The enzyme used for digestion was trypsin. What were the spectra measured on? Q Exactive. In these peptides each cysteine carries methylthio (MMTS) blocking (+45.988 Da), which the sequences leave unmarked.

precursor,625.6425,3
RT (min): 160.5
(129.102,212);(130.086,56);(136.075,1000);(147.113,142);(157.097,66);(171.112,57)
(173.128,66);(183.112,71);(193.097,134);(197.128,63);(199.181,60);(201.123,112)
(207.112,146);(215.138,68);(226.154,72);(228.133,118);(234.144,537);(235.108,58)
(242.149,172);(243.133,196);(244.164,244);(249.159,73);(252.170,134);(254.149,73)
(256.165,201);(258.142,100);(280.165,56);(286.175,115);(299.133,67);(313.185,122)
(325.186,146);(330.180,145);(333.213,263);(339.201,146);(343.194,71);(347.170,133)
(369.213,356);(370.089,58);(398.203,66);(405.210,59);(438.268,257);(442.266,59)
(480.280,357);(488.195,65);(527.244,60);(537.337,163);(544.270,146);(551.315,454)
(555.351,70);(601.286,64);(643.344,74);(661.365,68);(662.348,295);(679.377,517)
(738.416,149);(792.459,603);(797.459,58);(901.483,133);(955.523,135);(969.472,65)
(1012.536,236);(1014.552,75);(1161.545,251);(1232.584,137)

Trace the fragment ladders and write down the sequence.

The precursor is at m/z 625.6425, its charge is 3+, and its neutral mass is 1873.906 Da.

The y ions, taken from the C-terminus, build up from water plus a proton (19.018):
y1 147.113: +128.095 = K
y2 234.144: +87.031 = S
y3 333.213: +99.069 = V
y4 480.280: +147.067 = F
y5 551.315: +71.035 = A
y6 679.377: +128.062 = Q
y7 792.459: +113.082 = L/I
y8 955.523: +163.064 = Y
y9 1012.536: +57.013 = G
y10 1161.545: +149.009 = C(+45.99)
y11 1232.584: +71.039 = A
The last y ion falls 642.33 short of MH+, which corresponds to a gap that this step does not resolve

b series read N-terminus first; origin at a proton (1.007):
b2 228.133: +227.126 = a gap that fits A + R, or L/I + N, or Q + V (order open)
b? 544.270: +316.137 = a gap that this step does not resolve
b? 643.344: +99.074 = V

From these steps alone: <gap 227.126><gap 316.137>VACGYLQAFVSK. Mass does not tell L from I, so L stands for either.

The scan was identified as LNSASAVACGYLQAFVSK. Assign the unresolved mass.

LN weighs 227.127, for the gap of 227.126.
SASA weighs 316.138, for the gap of 316.137.
The whole peptide comes to 1873.907 Da, against 1873.906 measured.

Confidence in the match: 99%
Peak assignments: 136.075 Imm-Y; 792.459 y_7; 234.144 y_2; 679.377 y_6; 551.315 y_5; 480.280 y_4; 662.348 y_6-17; 333.213 y_3; 1161.545 y_10; 1012.536 y_9; 129.102 y_1-18; 242.149 internal-LQ; 544.270 b_6; 147.113 y_1; 1232.584 y_11; 955.523 y_8; 347.170 internal-QAF; 313.185 internal-LQA; 228.133 b_2; 258.142 internal-SAV; 643.344 b_7; 661.365 y_6-18; 527.244 b_6-17; 405.210 internal-YLQ; 370.089 internal-CGY; 171.112 internal-AV; 130.086 y_1-17